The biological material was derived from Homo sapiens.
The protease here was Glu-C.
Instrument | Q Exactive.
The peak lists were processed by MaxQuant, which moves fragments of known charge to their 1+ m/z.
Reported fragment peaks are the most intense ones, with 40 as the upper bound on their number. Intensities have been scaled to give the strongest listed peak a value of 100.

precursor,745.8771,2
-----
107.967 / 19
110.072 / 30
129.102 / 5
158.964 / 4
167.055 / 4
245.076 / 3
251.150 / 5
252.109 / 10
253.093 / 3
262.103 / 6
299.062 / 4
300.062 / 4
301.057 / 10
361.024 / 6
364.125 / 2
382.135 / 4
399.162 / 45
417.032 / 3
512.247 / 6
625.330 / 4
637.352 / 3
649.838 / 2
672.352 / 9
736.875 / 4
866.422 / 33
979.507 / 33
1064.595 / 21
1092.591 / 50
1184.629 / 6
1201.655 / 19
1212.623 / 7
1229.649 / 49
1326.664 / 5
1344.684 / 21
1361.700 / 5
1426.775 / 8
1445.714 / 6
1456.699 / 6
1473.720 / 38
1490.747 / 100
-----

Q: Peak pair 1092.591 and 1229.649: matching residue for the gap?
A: The gap amounts to 137.058; the matching residue is histidine (H) at residue mass 137.059.

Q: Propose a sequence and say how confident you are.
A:
#1 NKRTHNDIIHNE	0.99

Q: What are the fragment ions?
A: 110.07 [Imm-H], 245.08 [y2-NH3+], 251.15 [IH internal], 252.11 [HN internal], 262.10 [y2+], 382.14 [y3-NH3+], 399.16 [y3+], 512.25 [y4+], 625.33 [y5+], 637.35 [b5+], 672.35 [b11++], 736.88 [parent-H2O++], 866.42 [b7+], 979.51 [b8+], 1064.60 [a9+], 1092.59 [b9+], 1201.66 [a10+], 1212.62 [b10-NH3+], 1229.65 [b10+], 1326.66 [b11-NH3+], 1490.75 [parent+]

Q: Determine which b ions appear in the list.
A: b5, b7, b8, b9, b10 and b11.